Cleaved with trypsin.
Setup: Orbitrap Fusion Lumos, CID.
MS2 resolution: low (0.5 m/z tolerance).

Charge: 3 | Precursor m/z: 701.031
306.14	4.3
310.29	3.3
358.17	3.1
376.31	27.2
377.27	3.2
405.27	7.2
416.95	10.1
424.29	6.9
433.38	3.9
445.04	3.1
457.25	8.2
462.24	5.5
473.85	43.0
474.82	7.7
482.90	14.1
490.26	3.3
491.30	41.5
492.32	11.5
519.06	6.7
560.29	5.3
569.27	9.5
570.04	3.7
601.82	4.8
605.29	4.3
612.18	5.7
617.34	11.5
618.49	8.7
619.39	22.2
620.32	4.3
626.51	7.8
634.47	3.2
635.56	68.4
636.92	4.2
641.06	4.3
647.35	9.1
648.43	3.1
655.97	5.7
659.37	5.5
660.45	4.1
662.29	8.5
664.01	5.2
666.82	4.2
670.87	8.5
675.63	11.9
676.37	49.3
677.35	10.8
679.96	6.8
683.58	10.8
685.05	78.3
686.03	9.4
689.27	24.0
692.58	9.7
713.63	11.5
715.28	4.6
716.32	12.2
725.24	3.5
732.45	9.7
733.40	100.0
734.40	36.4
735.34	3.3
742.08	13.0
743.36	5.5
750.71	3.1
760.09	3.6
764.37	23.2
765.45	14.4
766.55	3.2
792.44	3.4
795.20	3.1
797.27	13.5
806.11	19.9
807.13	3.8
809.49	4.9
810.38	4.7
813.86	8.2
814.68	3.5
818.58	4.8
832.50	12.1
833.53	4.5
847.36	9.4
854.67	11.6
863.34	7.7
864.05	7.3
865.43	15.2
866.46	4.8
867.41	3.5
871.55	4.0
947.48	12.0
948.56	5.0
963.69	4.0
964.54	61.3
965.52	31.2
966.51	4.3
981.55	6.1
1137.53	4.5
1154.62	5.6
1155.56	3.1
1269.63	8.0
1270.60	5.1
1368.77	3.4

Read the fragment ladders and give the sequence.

The precursor is at m/z 701.031, its charge is 3+, and its neutral mass is 2100.071 Da.

Reading the y ions from the C-terminus, with water plus a proton (19.018) as the start:
y1 376.31: +357.29 = K(+229.16)
y2 491.30: +114.99 = D
y3 619.39: +128.09 = Q
y4 676.37: +56.98 = G
y5 733.40: +57.03 = G
y6 832.50: +99.10 = V
y7 947.48: +114.98 = D
y? 1137.53: +190.05 = an unresolved gap
The whole peptide (MH+) lies 963.55 above the last y ion, matching an unresolved gap

From the N-terminus, the b series, with one proton (1.007) as its origin:
b2 457.25: +456.24 = maybe A + R, or L/I + N, or Q + V, after taking off the terminal +229.16; order not shown
b3 617.34: +160.09 = C(+57.02)
b4 764.37: +147.03 = F
b5 865.43: +101.06 = T
b6 964.54: +99.11 = V
b? 1154.62: +190.08 = an unresolved gap
b? 1269.63: +115.01 = D
b? 1368.77: +99.14 = V

The steps fix <456.24>C(cam)FTV<190.08>DVGGQDK(tmt), where a mass stands for residues that they leave open.

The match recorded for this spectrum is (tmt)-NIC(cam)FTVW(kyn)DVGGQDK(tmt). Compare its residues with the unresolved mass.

456.24: (tmt)-NI, 456.290 by calculation
190.08: W(kyn), 190.074 by calculation
Total: 2100.072 Da calculated, 2100.071 Da from the precursor.

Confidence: very likely
Peaks accounted for: {"376.31": "y1", "377.27": "y1 iso1", "416.95": "y6^2", "457.25": "b2", "482.90": "b6^2", "491.30": "y2", "492.32": "y2 iso1", "617.34": "b3", "619.39": "y3", "620.32": "y3 iso1", "635.56": "b8^2", "659.37": "y4-NH3", "676.37": "y4", "677.35": "y4 iso1", "685.05": "b9^2", "713.63": "b10^2", "716.32": "y5-NH3", "733.40": "y5", "734.40": "y5 iso1", "742.08": "b11^2", "764.37": "b4", "765.45": "b4 iso1", "806.11": "b12^2", "813.86": "y12-H2O^2", "832.50": "y6", "833.53": "y6 iso1", "847.36": "b5-H2O", "854.67": "b13-H2O^2", "865.43": "b5", "866.46": "b5 iso1", "947.48": "y7", "948.56": "y7 iso1", "964.54": "b6", "965.52": "b6 iso1", "1137.53": "y8", "1154.62": "b7", "1155.56": "b7 iso1", "1269.63": "b8", "1270.60": "b8 iso1", "1368.77": "b9"}